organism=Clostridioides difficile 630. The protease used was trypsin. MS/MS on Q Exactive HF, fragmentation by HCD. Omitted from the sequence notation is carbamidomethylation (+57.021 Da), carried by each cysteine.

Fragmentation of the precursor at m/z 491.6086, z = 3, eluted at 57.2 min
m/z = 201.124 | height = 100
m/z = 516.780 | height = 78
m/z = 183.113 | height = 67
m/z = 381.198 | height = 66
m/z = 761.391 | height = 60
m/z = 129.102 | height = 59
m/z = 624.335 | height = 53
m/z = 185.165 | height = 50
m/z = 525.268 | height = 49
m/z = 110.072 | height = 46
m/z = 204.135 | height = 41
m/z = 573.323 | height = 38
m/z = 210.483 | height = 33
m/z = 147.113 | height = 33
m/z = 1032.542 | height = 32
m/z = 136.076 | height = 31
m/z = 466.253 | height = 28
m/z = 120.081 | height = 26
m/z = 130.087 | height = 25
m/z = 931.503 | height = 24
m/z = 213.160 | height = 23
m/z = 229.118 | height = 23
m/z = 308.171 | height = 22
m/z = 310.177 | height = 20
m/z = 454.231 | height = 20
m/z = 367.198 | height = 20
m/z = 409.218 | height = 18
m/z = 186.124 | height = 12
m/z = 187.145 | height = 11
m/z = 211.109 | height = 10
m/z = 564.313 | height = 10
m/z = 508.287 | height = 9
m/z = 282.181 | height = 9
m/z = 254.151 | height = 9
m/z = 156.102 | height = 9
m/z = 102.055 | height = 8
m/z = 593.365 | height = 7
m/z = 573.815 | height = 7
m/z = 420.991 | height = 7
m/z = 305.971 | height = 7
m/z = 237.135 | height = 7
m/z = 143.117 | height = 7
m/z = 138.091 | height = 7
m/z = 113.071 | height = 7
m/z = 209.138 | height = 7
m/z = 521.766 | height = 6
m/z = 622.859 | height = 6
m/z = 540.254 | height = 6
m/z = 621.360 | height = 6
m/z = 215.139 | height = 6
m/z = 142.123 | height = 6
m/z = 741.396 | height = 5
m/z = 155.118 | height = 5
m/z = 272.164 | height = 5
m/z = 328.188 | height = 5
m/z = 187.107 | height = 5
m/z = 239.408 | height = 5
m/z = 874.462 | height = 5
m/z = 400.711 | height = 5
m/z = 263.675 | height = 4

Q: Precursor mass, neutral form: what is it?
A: In daltons, 1471.804, from (m/z − 1.00728) × 3.

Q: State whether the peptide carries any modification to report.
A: Modifications to report: none.

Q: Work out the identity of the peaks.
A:
ion	m/z
a2	201.124
y10++	516.780
y7++	381.198
y7	761.391
y1-H2O	129.102
y6	624.335
VL-CO internal	185.165
y5	525.268
immonium H	110.072
y2	204.135
y11++	573.323
y1	147.113
y10	1032.542
immonium Y	136.076
y9++	466.253
y1-NH3	130.087
y9	931.503
VL internal	213.160
b2	229.118
GIH internal	308.171
b3-H2O	310.177
y4	454.231
y3	367.198
TGIH internal	409.218
y2-H2O	186.124
LT-CO internal	187.145
b2-H2O	211.109
y11-H2O++	564.313
a1	102.055
HV internal	237.135
y12++	622.859
LT internal	215.139
b3	328.188
y2-NH3	187.107

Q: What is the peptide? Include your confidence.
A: EVVLTGIHVASYGK
Conf.: 0.99

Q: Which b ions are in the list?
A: b2 and b3.

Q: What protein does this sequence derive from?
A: Threonylcarbamoyladenosine tRNA methylthiotransferase MtaB (CD630_24480, Q182D3), residues 190 to 203.